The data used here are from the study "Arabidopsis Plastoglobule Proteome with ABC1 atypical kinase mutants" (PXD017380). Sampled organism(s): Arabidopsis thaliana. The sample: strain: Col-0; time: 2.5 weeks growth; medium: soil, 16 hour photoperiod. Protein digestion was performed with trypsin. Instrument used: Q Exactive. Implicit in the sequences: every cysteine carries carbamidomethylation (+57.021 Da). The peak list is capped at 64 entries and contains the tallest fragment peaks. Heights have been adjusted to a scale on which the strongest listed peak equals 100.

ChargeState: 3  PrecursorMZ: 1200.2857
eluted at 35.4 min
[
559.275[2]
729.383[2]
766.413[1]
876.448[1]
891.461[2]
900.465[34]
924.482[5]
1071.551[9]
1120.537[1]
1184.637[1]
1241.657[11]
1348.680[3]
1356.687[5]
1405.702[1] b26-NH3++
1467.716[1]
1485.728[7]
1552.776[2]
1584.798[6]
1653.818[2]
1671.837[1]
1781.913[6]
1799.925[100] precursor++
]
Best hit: SENASSSDAVVISQEITEKKPVEIREVESNAPR, probability 55%
Observed mass: 3597.835 Da